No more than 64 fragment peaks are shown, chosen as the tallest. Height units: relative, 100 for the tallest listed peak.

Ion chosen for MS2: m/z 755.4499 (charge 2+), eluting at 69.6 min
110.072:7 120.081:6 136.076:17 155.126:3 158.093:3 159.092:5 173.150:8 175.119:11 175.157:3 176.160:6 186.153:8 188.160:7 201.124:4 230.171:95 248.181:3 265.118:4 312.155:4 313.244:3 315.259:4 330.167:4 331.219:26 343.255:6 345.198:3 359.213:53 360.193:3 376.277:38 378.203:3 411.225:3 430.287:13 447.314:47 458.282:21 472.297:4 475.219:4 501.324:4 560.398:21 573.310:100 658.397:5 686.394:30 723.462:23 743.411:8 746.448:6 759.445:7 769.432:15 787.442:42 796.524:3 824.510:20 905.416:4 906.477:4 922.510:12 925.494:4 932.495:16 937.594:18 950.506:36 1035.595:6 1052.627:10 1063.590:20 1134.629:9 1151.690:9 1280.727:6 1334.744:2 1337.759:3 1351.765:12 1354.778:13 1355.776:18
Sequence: [TMT6plex]-EVDLTYIAK[TMT6plex]
Confidence in the match: near certain
Modifications: a TMT 6/10/11-plex tag on the N-terminus and a TMT 6/10/11-plex tag on K9 | Calculated monoisotopic mass: 1508.8856 Da | Bonds covered: 8 of 8 | Order not shown by the fragments: none
Labelled peaks: 573.310: b3, 230.171: cleaved tag, 359.213: b1, 447.314: y2, 787.442: b5, 376.277: y1, 950.506: b6, 686.394: b4, 331.219: a1, 723.462: y4, 458.282: b2, 560.398: y3, 1063.590: b7, 824.510: y5, 937.594: y6, 136.076: Y immonium, 932.495: b6-H2O, 769.432: b5-H2O, 430.287: a2, 922.510: a6, 1052.627: y7, 1151.690: y8, 1134.629: b8, 759.445: a5, 746.448: parent-H2O²⁺, 1035.595: y7-NH3, 658.397: a4, 265.118: TY internal, 312.155: DLT-H2O internal, 330.167: DLT internal, 360.193: LTY-H2O internal, 378.203: LTY internal

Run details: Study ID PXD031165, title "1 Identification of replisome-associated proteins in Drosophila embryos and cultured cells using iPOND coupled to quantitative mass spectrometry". Species sampled: Drosophila melanogaster. Sample details: extract: iPOND streptavidin pull-down of EdU-labelled nascent chromatin; multiplexed conditions: EdU pulse and thymidine chase replicates. Protease: trypsin. Fragmented by HCD.